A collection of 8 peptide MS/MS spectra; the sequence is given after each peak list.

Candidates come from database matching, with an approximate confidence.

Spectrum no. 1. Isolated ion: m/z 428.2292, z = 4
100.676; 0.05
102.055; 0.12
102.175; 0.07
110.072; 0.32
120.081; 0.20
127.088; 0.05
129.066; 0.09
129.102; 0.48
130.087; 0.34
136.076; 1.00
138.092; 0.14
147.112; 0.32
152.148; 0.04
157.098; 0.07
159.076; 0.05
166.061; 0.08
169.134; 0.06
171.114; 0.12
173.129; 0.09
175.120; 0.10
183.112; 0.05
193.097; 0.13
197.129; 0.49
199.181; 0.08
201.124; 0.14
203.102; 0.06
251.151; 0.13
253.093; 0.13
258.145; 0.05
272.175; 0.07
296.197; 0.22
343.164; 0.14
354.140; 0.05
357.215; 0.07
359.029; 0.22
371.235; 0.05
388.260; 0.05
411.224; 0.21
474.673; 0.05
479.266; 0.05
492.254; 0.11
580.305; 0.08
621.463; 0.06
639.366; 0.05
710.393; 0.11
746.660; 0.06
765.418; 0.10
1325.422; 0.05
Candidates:
* IIHDTLSGYANHQIK | probable, 90%
Chemical formula: C76H120N22O23; Theoretical neutral mass: 1708.8897 Da; Source protein: RNA-binding protein KhpB (khpB, Q01620)
Matched peaks:
100.676; 0.05 <none>
102.055; 0.12 <none>
102.175; 0.07 <none>
110.072; 0.32 <imm H>
120.081; 0.20 <none>
127.088; 0.05 <none>
129.066; 0.09 <none>
129.102; 0.48 <y1-H2O>
130.087; 0.34 <y1-NH3>
136.076; 1.00 <imm Y>
138.092; 0.14 <none>
147.112; 0.32 <y1>
152.148; 0.04 <none>
157.098; 0.07 <none>
159.076; 0.05 <none>
166.061; 0.08 <none>
169.134; 0.06 <none>
171.114; 0.12 <none>
173.129; 0.09 <none>
175.120; 0.10 <none>
183.112; 0.05 <none>
193.097; 0.13 <none>
197.129; 0.49 <none>
199.181; 0.08 <a2>
201.124; 0.14 <none>
203.102; 0.06 <none>
251.151; 0.13 <none>
253.093; 0.13 <none>
258.145; 0.05 <none>
272.175; 0.07 <none>
296.197; 0.22 <none>
343.164; 0.14 <none>
354.140; 0.05 <none>
357.215; 0.07 <none>
359.029; 0.22 <none>
371.235; 0.05 <y3-NH3>
388.260; 0.05 <y3>
411.224; 0.21 <y11³⁺>
474.673; 0.05 <none>
479.266; 0.05 <b4>
492.254; 0.11 <none>
580.305; 0.08 <b5>
621.463; 0.06 <none>
639.366; 0.05 <y5>
710.393; 0.11 <y6>
746.660; 0.06 <none>
765.418; 0.10 <none>
1325.422; 0.05 <none>

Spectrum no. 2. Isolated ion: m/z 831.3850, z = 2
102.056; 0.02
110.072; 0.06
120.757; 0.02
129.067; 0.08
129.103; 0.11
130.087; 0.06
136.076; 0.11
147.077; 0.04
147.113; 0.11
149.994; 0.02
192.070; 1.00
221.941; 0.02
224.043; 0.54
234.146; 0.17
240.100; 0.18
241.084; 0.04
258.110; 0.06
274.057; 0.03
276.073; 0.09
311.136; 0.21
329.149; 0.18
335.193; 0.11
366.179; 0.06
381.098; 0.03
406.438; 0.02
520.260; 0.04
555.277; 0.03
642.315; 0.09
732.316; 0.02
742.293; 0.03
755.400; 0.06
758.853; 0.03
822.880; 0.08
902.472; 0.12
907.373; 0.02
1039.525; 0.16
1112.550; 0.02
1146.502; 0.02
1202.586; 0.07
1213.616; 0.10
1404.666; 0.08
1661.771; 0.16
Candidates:
* EQAMYHFLSGYTSK | secure, 99%
Chemical formula: C75H108N18O23S; Theoretical neutral mass: 1660.7555 Da; Source protein: Phosphoenolpyruvate carboxykinase (ATP) (pckA, P54418)
Matched peaks:
102.056; 0.02 <a1>
110.072; 0.06 <imm H>
120.757; 0.02 <none>
129.067; 0.08 <none>
129.103; 0.11 <y1-H2O>
130.087; 0.06 <y1-NH3>
136.076; 0.11 <imm Y>
147.077; 0.04 <none>
147.113; 0.11 <y1>
149.994; 0.02 <none>
192.070; 1.00 <none>
221.941; 0.02 <none>
224.043; 0.54 <none>
234.146; 0.17 <y2>
240.100; 0.18 <b2-H2O>
241.084; 0.04 <b2-NH3>
258.110; 0.06 <b2>
274.057; 0.03 <none>
276.073; 0.09 <none>
311.136; 0.21 <b3-H2O>
329.149; 0.18 <b3>
335.193; 0.11 <y3>
366.179; 0.06 <none>
381.098; 0.03 <none>
406.438; 0.02 <none>
520.260; 0.04 <y9²⁺>
555.277; 0.03 <y5>
642.315; 0.09 <y6>
732.316; 0.02 <none>
742.293; 0.03 <b6-H2O>
755.400; 0.06 <y7>
758.853; 0.03 <none>
822.880; 0.08 <p-NH3²⁺>
902.472; 0.12 <y8>
907.373; 0.02 <b7>
1039.525; 0.16 <y9>
1112.550; 0.02 <none>
1146.502; 0.02 <b10-H2O>
1202.586; 0.07 <y10>
1213.616; 0.10 <none>
1404.666; 0.08 <y12>
1661.771; 0.16 <p>

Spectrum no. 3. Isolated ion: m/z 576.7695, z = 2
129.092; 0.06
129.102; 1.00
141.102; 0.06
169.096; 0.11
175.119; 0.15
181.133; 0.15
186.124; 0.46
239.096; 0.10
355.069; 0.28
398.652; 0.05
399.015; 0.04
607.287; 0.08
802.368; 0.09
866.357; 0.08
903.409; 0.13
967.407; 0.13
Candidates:
* GKTGSDLGM(ox)DR | probable, 90%
Chemical formula: C44H77N15O19S; Theoretical neutral mass: 1151.5241 Da; Source protein: Uridylate kinase (pyrH, O31749)
Matched peaks:
129.092; 0.06 <none>
129.102; 1.00 <none>
141.102; 0.06 <none>
169.096; 0.11 <b2-NH3>
175.119; 0.15 <y1>
181.133; 0.15 <none>
186.124; 0.46 <b2>
239.096; 0.10 <none>
355.069; 0.28 <none>
398.652; 0.05 <none>
399.015; 0.04 <none>
607.287; 0.08 <y5>
802.368; 0.09 <y8-CH4SO>
866.357; 0.08 <y8>
903.409; 0.13 <y9-CH4SO>
967.407; 0.13 <y9>

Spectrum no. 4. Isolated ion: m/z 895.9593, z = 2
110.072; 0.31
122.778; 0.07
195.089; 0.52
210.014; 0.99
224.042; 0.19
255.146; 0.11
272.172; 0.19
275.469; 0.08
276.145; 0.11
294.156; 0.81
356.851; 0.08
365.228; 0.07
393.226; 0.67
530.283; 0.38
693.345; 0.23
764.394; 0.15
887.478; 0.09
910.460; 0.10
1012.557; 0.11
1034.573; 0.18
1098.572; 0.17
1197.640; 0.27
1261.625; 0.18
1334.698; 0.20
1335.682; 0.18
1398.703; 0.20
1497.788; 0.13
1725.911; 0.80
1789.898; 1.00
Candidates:
* HGVVHYAVANM(ox)PGAVPR | probable, 90%
Chemical formula: C79H123N25O21S; Theoretical neutral mass: 1789.9046 Da; Source protein: Alanine dehydrogenase (ald, Q08352)
Matched peaks:
110.072; 0.31 <imm H>
122.778; 0.07 <none>
195.089; 0.52 <b2>
210.014; 0.99 <none>
224.042; 0.19 <none>
255.146; 0.11 <y2-NH3>
272.172; 0.19 <y2>
275.469; 0.08 <none>
276.145; 0.11 <b3-H2O>
294.156; 0.81 <b3>
356.851; 0.08 <none>
365.228; 0.07 <a4>
393.226; 0.67 <b4>
530.283; 0.38 <b5>
693.345; 0.23 <b6>
764.394; 0.15 <b7>
887.478; 0.09 <none>
910.460; 0.10 <none>
1012.557; 0.11 <none>
1034.573; 0.18 <y11-CH4SO>
1098.572; 0.17 <y11>
1197.640; 0.27 <y12-CH4SO>
1261.625; 0.18 <y12>
1334.698; 0.20 <y13-CH4SO>
1335.682; 0.18 <none>
1398.703; 0.20 <y13>
1497.788; 0.13 <y14>
1725.911; 0.80 <none>
1789.898; 1.00 <none>

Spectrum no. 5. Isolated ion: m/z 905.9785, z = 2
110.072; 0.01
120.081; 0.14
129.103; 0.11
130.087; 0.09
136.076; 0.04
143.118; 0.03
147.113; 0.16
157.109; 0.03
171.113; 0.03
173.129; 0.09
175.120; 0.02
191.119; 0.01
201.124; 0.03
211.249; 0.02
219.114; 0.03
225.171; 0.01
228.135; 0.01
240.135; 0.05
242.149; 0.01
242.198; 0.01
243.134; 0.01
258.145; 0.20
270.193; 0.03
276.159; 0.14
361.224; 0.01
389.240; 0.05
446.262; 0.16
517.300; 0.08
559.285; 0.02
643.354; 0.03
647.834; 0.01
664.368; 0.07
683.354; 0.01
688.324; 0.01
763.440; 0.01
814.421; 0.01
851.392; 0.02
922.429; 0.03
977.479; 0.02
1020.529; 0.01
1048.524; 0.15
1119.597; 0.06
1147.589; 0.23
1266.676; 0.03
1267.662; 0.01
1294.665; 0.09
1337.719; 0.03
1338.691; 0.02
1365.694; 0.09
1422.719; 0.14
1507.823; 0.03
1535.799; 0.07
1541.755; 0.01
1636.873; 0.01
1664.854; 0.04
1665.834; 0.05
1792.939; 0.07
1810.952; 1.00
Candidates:
* RLPFENGYAVFAGLEK | secure, 99%
Chemical formula: C85H127N21O23; Theoretical neutral mass: 1809.9414 Da; Source protein: Nicotinate phosphoribosyltransferase (pncB, O32090)
Matched peaks:
110.072; 0.01 <none>
120.081; 0.14 <imm F>
129.103; 0.11 <y1-H2O>
130.087; 0.09 <y1-NH3>
136.076; 0.04 <imm Y>
143.118; 0.03 <int AV-CO>
147.113; 0.16 <y1>
157.109; 0.03 <none>
171.113; 0.03 <int AV>
173.129; 0.09 <none>
175.120; 0.02 <none>
191.119; 0.01 <int FA-CO>
201.124; 0.03 <none>
211.249; 0.02 <none>
219.114; 0.03 <int FA>
225.171; 0.01 <none>
228.135; 0.01 <none>
240.135; 0.05 <none>
242.149; 0.01 <int AGL>
242.198; 0.01 <a2>
243.134; 0.01 <int LE>
258.145; 0.20 <y2-H2O>
270.193; 0.03 <b2>
276.159; 0.14 <y2>
361.224; 0.01 <none>
389.240; 0.05 <y3>
446.262; 0.16 <y4>
517.300; 0.08 <y5>
559.285; 0.02 <none>
643.354; 0.03 <b5>
647.834; 0.01 <b11²⁺>
664.368; 0.07 <y6>
683.354; 0.01 <b12²⁺>
688.324; 0.01 <none>
763.440; 0.01 <y7>
814.421; 0.01 <b7>
851.392; 0.02 <none>
922.429; 0.03 <none>
977.479; 0.02 <b8>
1020.529; 0.01 <a9>
1048.524; 0.15 <b9>
1119.597; 0.06 <a10>
1147.589; 0.23 <b10>
1266.676; 0.03 <none>
1267.662; 0.01 <none>
1294.665; 0.09 <b11>
1337.719; 0.03 <none>
1338.691; 0.02 <none>
1365.694; 0.09 <b12>
1422.719; 0.14 <b13>
1507.823; 0.03 <none>
1535.799; 0.07 <b14>
1541.755; 0.01 <y14>
1636.873; 0.01 <none>
1664.854; 0.04 <b15>
1665.834; 0.05 <none>
1792.939; 0.07 <none>
1810.952; 1.00 <p>

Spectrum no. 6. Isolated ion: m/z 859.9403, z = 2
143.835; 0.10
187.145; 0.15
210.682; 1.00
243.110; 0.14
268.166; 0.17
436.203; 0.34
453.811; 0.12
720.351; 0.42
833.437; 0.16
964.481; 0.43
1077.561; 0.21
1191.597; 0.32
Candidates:
* LTANQNLMIANVSSDK | probable, 90%
Chemical formula: C71H123N21O26S; Theoretical neutral mass: 1717.8669 Da; Source protein: Sulfite reductase [NADPH] hemoprotein beta-component (cysI, O32213)
Matched peaks:
143.835; 0.10 <none>
187.145; 0.15 <a2>
210.682; 1.00 <none>
243.110; 0.14 <int NQ>
268.166; 0.17 <b3-H2O>
436.203; 0.34 <y4>
453.811; 0.12 <none>
720.351; 0.42 <y7>
833.437; 0.16 <y8>
964.481; 0.43 <y9>
1077.561; 0.21 <y10>
1191.597; 0.32 <y11>

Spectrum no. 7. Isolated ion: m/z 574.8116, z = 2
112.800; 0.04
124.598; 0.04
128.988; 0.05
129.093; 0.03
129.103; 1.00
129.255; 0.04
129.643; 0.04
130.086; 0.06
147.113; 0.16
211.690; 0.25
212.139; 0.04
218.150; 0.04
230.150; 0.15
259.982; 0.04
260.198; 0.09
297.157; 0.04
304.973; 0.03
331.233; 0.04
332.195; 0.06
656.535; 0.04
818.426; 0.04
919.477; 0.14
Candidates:
* TKTDTEAAALK | secure, 99%
Chemical formula: C48H85N13O19; Theoretical neutral mass: 1147.6085 Da; Source protein: DNA polymerase III PolC-type (polC, P13267)
Matched peaks:
112.800; 0.04 <none>
124.598; 0.04 <none>
128.988; 0.05 <none>
129.093; 0.03 <none>
129.103; 1.00 <y1-H2O>
129.255; 0.04 <none>
129.643; 0.04 <none>
130.086; 0.06 <y1-NH3>
147.113; 0.16 <y1>
211.690; 0.25 <none>
212.139; 0.04 <b2-H2O>
218.150; 0.04 <none>
230.150; 0.15 <b2>
259.982; 0.04 <none>
260.198; 0.09 <y2>
297.157; 0.04 <none>
304.973; 0.03 <none>
331.233; 0.04 <y3>
332.195; 0.06 <none>
656.535; 0.04 <none>
818.426; 0.04 <y8>
919.477; 0.14 <y9>

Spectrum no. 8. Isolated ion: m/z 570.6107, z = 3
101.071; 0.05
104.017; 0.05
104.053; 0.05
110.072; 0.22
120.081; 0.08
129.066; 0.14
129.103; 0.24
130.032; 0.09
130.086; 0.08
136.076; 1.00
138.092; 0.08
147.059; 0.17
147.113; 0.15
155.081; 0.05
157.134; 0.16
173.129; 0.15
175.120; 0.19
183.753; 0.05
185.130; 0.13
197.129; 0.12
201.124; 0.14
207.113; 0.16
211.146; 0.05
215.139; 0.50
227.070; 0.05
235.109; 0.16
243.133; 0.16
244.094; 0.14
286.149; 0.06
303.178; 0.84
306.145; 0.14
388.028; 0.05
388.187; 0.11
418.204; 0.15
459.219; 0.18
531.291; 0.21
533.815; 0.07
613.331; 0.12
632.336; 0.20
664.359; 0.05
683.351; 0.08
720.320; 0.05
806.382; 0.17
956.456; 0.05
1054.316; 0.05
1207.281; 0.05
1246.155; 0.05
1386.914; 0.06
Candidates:
* EIYAALDQC[+71.0371]TIDQR | probable, 90%
Source protein: ECF RNA polymerase sigma factor SigX (sigX, P35165)
Matched peaks:
101.071; 0.05 <imm Q>
104.017; 0.05 <none>
104.053; 0.05 <none>
110.072; 0.22 <none>
120.081; 0.08 <none>
129.066; 0.14 <none>
129.103; 0.24 <none>
130.032; 0.09 <none>
130.086; 0.08 <none>
136.076; 1.00 <imm Y>
138.092; 0.08 <none>
147.059; 0.17 <none>
147.113; 0.15 <none>
155.081; 0.05 <none>
157.134; 0.16 <int AL-CO>
173.129; 0.15 <none>
175.120; 0.19 <y1>
183.753; 0.05 <none>
185.130; 0.13 <int AL>
197.129; 0.12 <none>
201.124; 0.14 <none>
207.113; 0.16 <int YA-CO>
211.146; 0.05 <none>
215.139; 0.50 <a2>
227.070; 0.05 <none>
235.109; 0.16 <int YA>
243.133; 0.16 <b2>
244.094; 0.14 <int DQ>
286.149; 0.06 <y2-NH3>
303.178; 0.84 <y2>
306.145; 0.14 <int YAA>
388.028; 0.05 <none>
388.187; 0.11 <b3-H2O>
418.204; 0.15 <y3>
459.219; 0.18 <b4-H2O>
531.291; 0.21 <y4>
533.815; 0.07 <none>
613.331; 0.12 <none>
632.336; 0.20 <y5>
664.359; 0.05 <none>
683.351; 0.08 <none>
720.320; 0.05 <none>
806.382; 0.17 <y6>
956.456; 0.05 <none>
1054.316; 0.05 <none>
1207.281; 0.05 <none>
1246.155; 0.05 <none>
1386.914; 0.06 <none>

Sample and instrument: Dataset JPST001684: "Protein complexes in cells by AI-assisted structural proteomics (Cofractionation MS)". The sample was sourced from Bacillus subtilis subsp. subtilis str. 168. Proteolysis: trypsin. Measured on Q Exactive.